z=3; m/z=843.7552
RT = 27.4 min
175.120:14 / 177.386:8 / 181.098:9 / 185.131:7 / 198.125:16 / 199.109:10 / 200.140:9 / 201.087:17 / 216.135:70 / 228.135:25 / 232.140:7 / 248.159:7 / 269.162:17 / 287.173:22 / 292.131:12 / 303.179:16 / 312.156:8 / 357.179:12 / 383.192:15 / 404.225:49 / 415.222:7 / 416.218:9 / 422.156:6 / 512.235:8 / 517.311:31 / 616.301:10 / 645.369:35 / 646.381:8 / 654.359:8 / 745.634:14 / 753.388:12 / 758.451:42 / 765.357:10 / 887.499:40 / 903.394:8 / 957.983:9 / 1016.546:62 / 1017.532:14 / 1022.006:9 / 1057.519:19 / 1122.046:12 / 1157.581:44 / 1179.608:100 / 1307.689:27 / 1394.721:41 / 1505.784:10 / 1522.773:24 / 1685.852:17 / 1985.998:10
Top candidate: SKAEAES[Formyl]LYQSKYEELQITAGR
ID confidence: fairly confident
Mods: formylation on S7 | Theoretical neutral mass: 2528.2395 Da | Precursor mass error: +1.7 ppm | Cleavages seen: 19 of 21 | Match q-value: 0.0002 | From protein: Keratin, type II cytoskeletal 1 (KRT1, P04264) | Location: 365-386 | Species: Homo sapiens | Measured neutral mass: 2528.244 Da | Order not shown by the fragments: S1-K2, S7-L8
Marked peaks:
175.120:14 "y1" / 177.386:8 "?" / 181.098:9 "?" / 185.131:7 "?" / 198.125:16 "b2-18" / 199.109:10 "b2-17" / 200.140:9 "internal KA" / 201.087:17 "internal AE" / 216.135:70 "b2" / 228.135:25 "?" / 232.140:7 "y2" / 248.159:7 "?" / 269.162:17 "b3-18" / 287.173:22 "b3" / 292.131:12 "internal YQ" / 303.179:16 "y3" / 312.156:8 "?" / 357.179:12 "?" / 383.192:15 "?" / 404.225:49 "y4" / 415.222:7 "?" / 416.218:9 "b4" / 422.156:6 "internal YEE" / 512.235:8 "?" / 517.311:31 "y5" / 616.301:10 "b6" / 645.369:35 "y6" / 646.381:8 "?" / 654.359:8 "y11^2" / 745.634:14 "?" / 753.388:12 "y13-17^2" / 758.451:42 "y7" / 765.357:10 "?" / 887.499:40 "y8" / 903.394:8 "?" / 957.983:9 "?" / 1016.546:62 "y9" / 1017.532:14 "?" / 1022.006:9 "y17^2" / 1057.519:19 "y18^2" / 1122.046:12 "y19^2" / 1157.581:44 "y20^2" / 1179.608:100 "y10" / 1307.689:27 "y11" / 1394.721:41 "y12" / 1505.784:10 "y13-17" / 1522.773:24 "y13" / 1685.852:17 "y14" / 1985.998:10 "?"

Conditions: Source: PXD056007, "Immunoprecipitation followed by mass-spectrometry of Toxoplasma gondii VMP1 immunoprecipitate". Species of origin: Toxoplasma gondii RH. The sample: strain: RH TIR1; material: tachyzoites grown in human foreskin fibroblasts; genotype: parental (RHTIR1); treatment: no auxin (IAA); time: 48 h post-infection; extract: anti-HA immunoprecipitate. enzyme=trypsin. Acquisition: HCD on Q Exactive HF.